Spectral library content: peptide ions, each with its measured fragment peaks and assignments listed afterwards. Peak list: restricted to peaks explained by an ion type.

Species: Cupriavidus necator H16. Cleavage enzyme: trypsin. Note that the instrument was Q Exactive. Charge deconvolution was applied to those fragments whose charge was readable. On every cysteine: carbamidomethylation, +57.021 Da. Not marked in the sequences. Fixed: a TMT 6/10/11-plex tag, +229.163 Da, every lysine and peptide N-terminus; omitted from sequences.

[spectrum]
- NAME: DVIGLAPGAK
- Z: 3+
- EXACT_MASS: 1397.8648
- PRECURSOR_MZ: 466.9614
m/z (Th)	abundance [%]	label
155.082	14	int PG
226.119	3	int APG
230.171	28	cleaved tag
345.198	23	b1
376.277	27	y1
416.272	13	a2
444.267	31	b2
447.314	26	y2
504.336	81	y3
529.355	5	a3
557.351	19	b3
601.389	100	y4
614.372	99	b4
672.424	3	y5
699.463	18	a5
727.456	39	b5
798.492	10	b6
Probability correct: 99%

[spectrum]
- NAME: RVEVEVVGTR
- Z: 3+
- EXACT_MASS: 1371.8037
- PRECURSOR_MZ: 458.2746
m/z (Th)	abundance [%]	label
102.056	10	immonium E
112.088	8	immonium R-NH3
158.093	13	y1-NH3
175.120	29	y1
193.640	6	b1^2+
230.171	29	cleaved tag
333.190	12	y3
468.315	6	b2-NH3
531.327	12	y5
586.390	13	a3
597.358	16	b3-NH3
614.385	19	b3
660.370	8	y6
759.439	6	y7
814.502	14	a5
825.469	8	b5-NH3
842.496	39	b5
913.573	10	a6
941.563	18	b6
1097.655	7	b8
1372.814	100	parent
Probability correct: 99%

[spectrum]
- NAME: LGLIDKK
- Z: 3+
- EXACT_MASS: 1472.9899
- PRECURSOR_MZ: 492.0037
m/z (Th)	abundance [%]	label
230.172	100	cleaved tag
315.261	8	a1
343.256	10	b1
376.278	35	y1
400.277	7	b2
513.363	8	b3
733.538	35	y2
741.472	10	b5
1131.756	17	y6
Probability correct: 98%